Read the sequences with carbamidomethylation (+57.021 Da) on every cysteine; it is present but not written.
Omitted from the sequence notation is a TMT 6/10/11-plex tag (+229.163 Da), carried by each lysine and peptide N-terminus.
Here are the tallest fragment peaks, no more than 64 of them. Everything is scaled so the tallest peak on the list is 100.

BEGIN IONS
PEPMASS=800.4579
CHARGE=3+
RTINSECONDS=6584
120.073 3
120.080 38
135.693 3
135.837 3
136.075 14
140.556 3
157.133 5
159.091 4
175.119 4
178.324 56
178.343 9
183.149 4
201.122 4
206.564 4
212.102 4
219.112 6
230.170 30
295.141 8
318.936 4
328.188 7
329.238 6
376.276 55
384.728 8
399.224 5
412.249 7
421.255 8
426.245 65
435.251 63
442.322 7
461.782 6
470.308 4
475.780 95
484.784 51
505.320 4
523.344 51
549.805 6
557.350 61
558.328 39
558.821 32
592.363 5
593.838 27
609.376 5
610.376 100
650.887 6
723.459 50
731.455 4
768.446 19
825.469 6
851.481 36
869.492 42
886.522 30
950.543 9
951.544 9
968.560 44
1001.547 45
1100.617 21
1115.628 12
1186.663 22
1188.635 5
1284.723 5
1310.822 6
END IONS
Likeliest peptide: VLDPNTVFALVN(deam)YISFK, 0.99
PTMs: deamidation on N12 | Molecular formula: C109[13C]8H181N21[15N]2O30 | Monoisotopic mass: 2398.3554 Da | Error: -1.5 ppm | Explained intensity: 62% | Organism: Bos taurus
Peak assignments:
120.080 F immonium
136.075 Y immonium
201.122 internal-TV
212.102 internal-PN
219.112 internal-FA
230.170 tag ion
328.188 internal-LVN(deam)
329.238 b1
376.276 y1
399.224 internal-ALVN(deam)
435.251 y5-NH3++
442.322 b2
523.344 y2
557.350 b3
592.363 y3-H2O
610.376 y3
723.459 y4
768.446 b5
851.481 b6-H2O
869.492 b6
886.522 y5
950.543 b7-H2O
951.544 b7-H2O isotope
968.560 b7
1001.547 y6
1100.617 y7
1115.628 b8
1186.663 b9

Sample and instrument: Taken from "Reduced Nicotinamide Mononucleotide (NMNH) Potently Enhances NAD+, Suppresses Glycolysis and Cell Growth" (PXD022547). In terms of species, the sample is from Homo sapiens. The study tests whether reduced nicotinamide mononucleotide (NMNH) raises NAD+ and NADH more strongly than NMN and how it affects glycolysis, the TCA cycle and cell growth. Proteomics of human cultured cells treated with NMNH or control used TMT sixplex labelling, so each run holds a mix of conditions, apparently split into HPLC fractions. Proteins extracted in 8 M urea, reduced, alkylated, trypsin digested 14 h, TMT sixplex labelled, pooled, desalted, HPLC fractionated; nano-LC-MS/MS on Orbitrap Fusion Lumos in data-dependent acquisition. The sample: material: cultured cells. Proteins were cut into peptides with trypsin. For these measurements the instrument was Orbitrap Fusion Lumos and fragmentation was done by HCD.